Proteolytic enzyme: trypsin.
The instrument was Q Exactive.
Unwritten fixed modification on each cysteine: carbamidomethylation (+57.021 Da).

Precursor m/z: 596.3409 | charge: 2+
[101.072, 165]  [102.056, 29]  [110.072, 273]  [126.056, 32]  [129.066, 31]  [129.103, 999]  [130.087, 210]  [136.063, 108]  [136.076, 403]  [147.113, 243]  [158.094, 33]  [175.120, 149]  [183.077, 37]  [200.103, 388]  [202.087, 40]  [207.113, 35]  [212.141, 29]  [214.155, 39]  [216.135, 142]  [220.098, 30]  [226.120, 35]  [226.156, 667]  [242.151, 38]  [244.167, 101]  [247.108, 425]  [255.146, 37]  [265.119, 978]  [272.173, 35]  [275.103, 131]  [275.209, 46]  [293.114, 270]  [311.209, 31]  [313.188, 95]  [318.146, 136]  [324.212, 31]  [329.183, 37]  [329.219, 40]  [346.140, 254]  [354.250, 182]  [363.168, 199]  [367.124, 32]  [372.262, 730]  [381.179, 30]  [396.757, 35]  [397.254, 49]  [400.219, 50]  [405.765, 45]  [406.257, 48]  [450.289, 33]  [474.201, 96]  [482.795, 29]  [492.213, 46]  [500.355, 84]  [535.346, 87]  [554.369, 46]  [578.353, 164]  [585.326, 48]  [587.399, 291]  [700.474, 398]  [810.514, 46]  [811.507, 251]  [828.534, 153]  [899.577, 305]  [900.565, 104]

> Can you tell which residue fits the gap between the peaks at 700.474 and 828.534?
The spacing of 128.060 matches glutamine (Q), whose residue mass is 128.059.

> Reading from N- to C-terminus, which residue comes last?
Residue: lysine (K).

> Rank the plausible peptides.
EYAQLSKPKK, almost certain

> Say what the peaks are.
101.07 -> imm Q; 102.06 -> a(1); 129.10 -> y(1)-H2O; 130.09 -> y(1)-NH3; 136.08 -> imm Y; 147.11 -> y(1); 200.10 -> internal-AQ; 214.16 -> internal-QL-CO; 216.14 -> internal-SK; 226.16 -> internal-KP; 242.15 -> internal-QL; 265.12 -> a(2); 275.10 -> b(2)-H2O; 275.21 -> y(2); 293.11 -> b(2); 311.21 -> internal-LSK-H2O; 313.19 -> internal-AQL; 329.18 -> internal-QLS; 329.22 -> internal-LSK; 346.14 -> b(3)-H2O; 354.25 -> y(3)-H2O; 363.17 -> internal-YAQ; 372.26 -> y(3); 400.22 -> internal-AQLS; 405.77 -> y(7)-H2O^2; 406.26 -> y(7)-NH3^2; 450.29 -> y(8)^2; 474.20 -> b(4)-H2O; 492.21 -> b(4); 500.36 -> y(4); 700.47 -> y(6); 811.51 -> y(7)-NH3; 828.53 -> y(7); 899.58 -> y(8)